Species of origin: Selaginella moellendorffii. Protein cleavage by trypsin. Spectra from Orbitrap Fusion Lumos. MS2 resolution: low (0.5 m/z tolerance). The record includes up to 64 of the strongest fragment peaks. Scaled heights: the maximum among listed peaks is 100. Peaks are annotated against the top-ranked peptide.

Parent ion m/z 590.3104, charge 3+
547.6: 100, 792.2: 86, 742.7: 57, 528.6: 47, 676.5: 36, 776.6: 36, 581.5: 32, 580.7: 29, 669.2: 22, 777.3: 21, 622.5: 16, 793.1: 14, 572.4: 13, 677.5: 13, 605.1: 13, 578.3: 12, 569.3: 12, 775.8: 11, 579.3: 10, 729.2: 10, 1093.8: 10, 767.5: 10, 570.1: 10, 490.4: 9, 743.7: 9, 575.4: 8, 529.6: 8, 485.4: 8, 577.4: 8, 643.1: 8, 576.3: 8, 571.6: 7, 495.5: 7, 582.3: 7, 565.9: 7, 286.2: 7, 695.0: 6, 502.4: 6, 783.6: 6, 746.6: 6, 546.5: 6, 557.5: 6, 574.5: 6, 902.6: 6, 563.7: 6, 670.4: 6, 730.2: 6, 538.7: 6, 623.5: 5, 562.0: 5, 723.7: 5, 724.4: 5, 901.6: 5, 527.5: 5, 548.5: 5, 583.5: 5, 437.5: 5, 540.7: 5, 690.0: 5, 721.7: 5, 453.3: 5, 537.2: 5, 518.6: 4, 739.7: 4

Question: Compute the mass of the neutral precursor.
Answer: 1767.909 Da; that is (m/z − 1.00728) times 3.

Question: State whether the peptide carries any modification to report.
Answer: No reportable modification.

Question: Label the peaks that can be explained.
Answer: y3 +YFR 485.4; y4 +H 622.5; y5 +V 721.7; y8 +PQF 1093.8; y8(2+) 547.6; y9(2+) +D 605.1; y10(2+) +K 669.2; y11(2+) +F 742.7; y12(2+) +V 792.2; y12(3+) 528.6; b6 676.5; b8 +PQ 901.6; b10(2+) +FV 574.5; b11(2+) +H 643.1; y4+i 623.5; b6+i 677.5

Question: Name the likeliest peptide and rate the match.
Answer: SVVFKDPQFVHYFR, 99%

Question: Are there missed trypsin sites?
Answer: Yes, 1: after K5.

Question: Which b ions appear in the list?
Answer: b6, b8, b10 and b11.

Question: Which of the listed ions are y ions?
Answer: y3, y4, y5, y8, y9, y10, y11 and y12.

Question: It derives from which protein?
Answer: phosphoenolpyruvate carboxylase (SELMODRAFT_447920, D8T3J3), residues 729 to 742 (other genes whose proteins hold it: 1).